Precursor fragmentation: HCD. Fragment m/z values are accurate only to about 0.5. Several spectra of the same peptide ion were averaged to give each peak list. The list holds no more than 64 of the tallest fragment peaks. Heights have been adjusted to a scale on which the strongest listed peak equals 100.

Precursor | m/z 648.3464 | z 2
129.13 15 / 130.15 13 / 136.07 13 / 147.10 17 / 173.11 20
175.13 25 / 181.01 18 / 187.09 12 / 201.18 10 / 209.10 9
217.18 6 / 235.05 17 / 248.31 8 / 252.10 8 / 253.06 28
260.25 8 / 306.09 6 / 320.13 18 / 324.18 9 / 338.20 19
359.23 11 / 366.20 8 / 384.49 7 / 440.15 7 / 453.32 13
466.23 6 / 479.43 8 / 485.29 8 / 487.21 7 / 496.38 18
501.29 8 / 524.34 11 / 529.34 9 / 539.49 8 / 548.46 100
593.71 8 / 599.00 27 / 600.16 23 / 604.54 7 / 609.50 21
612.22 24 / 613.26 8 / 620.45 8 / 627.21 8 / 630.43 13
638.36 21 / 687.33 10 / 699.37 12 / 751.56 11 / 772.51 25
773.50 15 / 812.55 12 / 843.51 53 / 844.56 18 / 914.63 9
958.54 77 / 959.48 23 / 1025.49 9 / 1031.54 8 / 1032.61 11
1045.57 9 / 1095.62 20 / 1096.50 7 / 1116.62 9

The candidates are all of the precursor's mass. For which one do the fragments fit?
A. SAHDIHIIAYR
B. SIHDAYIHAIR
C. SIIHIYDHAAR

B.

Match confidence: almost certain, 99%
Ions assigned: 175.13 y(1); 359.23 y(3); 496.38 y(4); 609.50 y(5); 772.51 y(6); 843.51 y(7); 958.54 y(8); 1095.62 y(9); 548.46 y(9)^2; 201.18 b(2); 338.20 b(3); 453.32 b(4); 524.34 b(5); 687.33 b(6); 539.49 y(9)-H2O^2; 320.13 b(3)-H2O; 173.11 a(2); 136.07 Y immonium; 773.50 y(6) isotope; 844.56 y(7) isotope; 959.48 y(8) isotope; 1096.50 y(9) isotope